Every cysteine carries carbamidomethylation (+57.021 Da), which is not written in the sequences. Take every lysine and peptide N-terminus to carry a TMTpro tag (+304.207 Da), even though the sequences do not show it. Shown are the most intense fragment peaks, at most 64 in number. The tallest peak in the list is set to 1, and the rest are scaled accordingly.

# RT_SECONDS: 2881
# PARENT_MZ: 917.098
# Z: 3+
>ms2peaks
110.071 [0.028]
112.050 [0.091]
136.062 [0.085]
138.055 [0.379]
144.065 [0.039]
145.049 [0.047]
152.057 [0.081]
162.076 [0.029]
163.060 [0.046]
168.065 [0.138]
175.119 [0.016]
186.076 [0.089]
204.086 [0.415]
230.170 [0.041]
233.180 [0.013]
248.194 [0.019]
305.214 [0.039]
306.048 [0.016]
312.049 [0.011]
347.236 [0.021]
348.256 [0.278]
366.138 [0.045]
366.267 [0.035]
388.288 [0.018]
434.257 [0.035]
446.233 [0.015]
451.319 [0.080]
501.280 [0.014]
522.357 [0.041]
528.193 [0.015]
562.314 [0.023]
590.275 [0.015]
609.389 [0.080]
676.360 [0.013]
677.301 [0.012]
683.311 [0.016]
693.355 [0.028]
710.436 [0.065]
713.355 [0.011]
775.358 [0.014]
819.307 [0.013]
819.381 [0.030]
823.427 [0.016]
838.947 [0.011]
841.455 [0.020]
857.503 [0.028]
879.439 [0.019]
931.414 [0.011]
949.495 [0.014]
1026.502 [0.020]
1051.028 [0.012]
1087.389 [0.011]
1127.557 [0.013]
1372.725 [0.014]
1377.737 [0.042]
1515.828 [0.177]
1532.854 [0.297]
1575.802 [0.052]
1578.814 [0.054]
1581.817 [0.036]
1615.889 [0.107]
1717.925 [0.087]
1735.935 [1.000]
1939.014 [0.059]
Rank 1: EQN[Glycan:HexNAc2Hex5]FTSAK
Posterior probability: 90%
Bond coverage: 7 of 7 | Protein match: Leukocyte surface antigen CD47 (Cd47, P97829) | Protein positions: 78-85 | Protein's organism: Rattus norvegicus | Precursor neutral mass: 2748.272 Da | Order not fixed by the main ion series: none
Peak annotations: {"ox HexNAc fragment": 138.055, "ox HexNAc fragment": 144.065, "ox HexNAc-2H2O": 168.065, "ox HexNAc-H2O": 186.076, "ox HexNAc": 204.086, "cleaved tag": 305.214, "ox HexHexNAc": 366.138, "b1": 434.257, "y1": 451.319, "y2": 522.357, "ox Hex2HexNAc": 528.193, "b2": 562.314, "y3": 609.389, "b3": 676.360, "y4": 710.436, "b4": 823.427, "y5": 857.503, "Y3^2+": 1051.028, "Y0": 1532.854, "Y1": 1735.935, "Y2": 1939.014}

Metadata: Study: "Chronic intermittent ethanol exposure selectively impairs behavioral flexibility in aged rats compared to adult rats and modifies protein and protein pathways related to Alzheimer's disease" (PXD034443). The sample analysed here came from Rattus norvegicus. Recorded for this sample: material: hippocampus; time: aged (70 weeks old at start); extract: phosphopeptide enrichment; tmt mix: ethanol gavage and water gavage rats; fraction: 11. Protease for the digest: trypsin. The mass spectrometer used for acquisition was Q Exactive HF.